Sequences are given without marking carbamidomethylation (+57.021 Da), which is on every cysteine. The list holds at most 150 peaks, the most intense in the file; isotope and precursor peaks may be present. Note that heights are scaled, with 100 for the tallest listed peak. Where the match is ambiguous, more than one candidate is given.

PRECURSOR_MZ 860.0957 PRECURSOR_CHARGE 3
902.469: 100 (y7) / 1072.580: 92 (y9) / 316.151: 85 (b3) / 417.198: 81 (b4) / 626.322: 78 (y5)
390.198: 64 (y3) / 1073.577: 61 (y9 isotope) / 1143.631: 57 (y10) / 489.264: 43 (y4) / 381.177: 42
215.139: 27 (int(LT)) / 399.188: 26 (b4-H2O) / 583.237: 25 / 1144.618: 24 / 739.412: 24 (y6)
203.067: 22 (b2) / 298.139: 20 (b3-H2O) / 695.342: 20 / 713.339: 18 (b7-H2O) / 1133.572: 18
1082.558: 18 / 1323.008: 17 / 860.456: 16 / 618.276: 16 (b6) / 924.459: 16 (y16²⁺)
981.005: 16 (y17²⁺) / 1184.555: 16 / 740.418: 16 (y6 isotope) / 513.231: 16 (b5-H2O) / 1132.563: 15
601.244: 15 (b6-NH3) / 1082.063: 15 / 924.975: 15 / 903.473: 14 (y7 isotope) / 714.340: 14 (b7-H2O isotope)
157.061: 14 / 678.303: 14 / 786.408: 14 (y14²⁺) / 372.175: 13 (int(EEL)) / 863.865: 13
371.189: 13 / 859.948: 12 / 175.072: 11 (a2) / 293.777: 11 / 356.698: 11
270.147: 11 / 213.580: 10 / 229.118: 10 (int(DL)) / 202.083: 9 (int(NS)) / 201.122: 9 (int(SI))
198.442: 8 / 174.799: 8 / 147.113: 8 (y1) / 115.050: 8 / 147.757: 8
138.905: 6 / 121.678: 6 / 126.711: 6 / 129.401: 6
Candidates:
- SDLTNSIEFGEELAGIYLHVNEK, probability 0.99
Modifications: none; Calculated monoisotopic mass: 2577.2599 Da; Error: +2.1 ppm; Share of listed intensity explained: 71%; Bond coverage: 14 of 22; Species: Homo sapiens; Order not fixed by the main ion series: S1-D2, N5-S6, E8-F9, G10-L13, G15-I16, N21-E22

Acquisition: Origin (species): Homo sapiens. For digestion, trypsin was used. For these spectra the fragmentation method was HCD.